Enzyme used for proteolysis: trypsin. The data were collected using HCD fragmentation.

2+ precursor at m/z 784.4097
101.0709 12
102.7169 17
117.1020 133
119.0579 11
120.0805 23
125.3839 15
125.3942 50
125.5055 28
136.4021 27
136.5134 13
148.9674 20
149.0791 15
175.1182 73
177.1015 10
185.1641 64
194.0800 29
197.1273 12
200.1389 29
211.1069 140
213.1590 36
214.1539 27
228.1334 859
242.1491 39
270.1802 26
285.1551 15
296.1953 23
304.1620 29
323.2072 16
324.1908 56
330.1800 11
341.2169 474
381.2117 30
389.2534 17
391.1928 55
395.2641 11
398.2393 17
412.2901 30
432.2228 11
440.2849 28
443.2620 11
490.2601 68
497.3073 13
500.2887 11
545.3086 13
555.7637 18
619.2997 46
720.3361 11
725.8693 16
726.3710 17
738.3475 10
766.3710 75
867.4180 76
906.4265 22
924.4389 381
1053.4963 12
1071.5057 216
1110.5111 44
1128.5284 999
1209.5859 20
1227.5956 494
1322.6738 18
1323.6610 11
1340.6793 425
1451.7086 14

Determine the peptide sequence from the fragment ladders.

A precursor at m/z 784.4097 with charge 2+ means a neutral mass of 1566.805 Da.

y ladder, starting at 19.018 for water plus a proton, read from the C-terminus:
y1 175.1182: +156.1004 = R
y2 304.1620: +129.0438 = E
y3 391.1928: +87.0308 = S
y4 490.2601: +99.0673 = V
y5 619.2997: +129.0396 = E
y6 766.3710: +147.0713 = F
y7 867.4180: +101.0470 = T
y8 924.4389: +57.0209 = G
y9 1071.5057: +147.0668 = F
y10 1128.5284: +57.0227 = G
y11 1227.5956: +99.0672 = V
y12 1340.6793: +113.0837 = L/I
Delta (MH+ - last y): 227.13 = a gap (could be A + R, or L/I + N, or Q + V, in either order)

Start at 1.007 (a proton) and follow the b series from the N-terminus:
b2 228.1334: +227.1261 = a gap (could be A + R, or L/I + N, or Q + V, in either order)
b3 341.2169: +113.0835 = L/I
b4 440.2849: +99.0680 = V
b5 497.3073: +57.0224 = G

What the steps support is [gap 227.1261]LVGFGTFEVSER; they leave the rest open. L is written for L/I.

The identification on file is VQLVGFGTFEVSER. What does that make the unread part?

- VQ: calculated 227.127, observed 227.1261
Its calculated mass is 1566.804 Da, and the precursor gives 1566.805.

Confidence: almost certain
Ions assigned: y1 = 175.1182; y2 = 304.1620; y3 = 391.1928; y4 = 490.2601; y5 = 619.2997; y6 = 766.3710; y7 = 867.4180; y8 = 924.4389; y9 = 1071.5057; y10 = 1128.5284; y11 = 1227.5956; y12 = 1340.6793; b2 = 228.1334; b3 = 341.2169; b4 = 440.2849; b5 = 497.3073; y8-18 = 906.4265; y9-18 = 1053.4963; y10-18 = 1110.5111; y10-18(2+) = 555.7637; y11-18 = 1209.5859; y12-18 = 1322.6738; y12-17 = 1323.6610; y13-17 = 1451.7086; y13-18(2+) = 725.8693; b2-17 = 211.1069; b3-18 = 323.2072; b3-17 = 324.1908; a2 = 200.1389; a4 = 412.2901; int(LV-28) = 185.1641; int(LV) = 213.1590; int(QL-28) = 214.1539; int(QL) = 242.1491; int(LVG) = 270.1802; int(QLVG) = 398.2393; Imm-Q = 101.0709; Imm-F = 120.0805; y13-18(2+)+i = 726.3710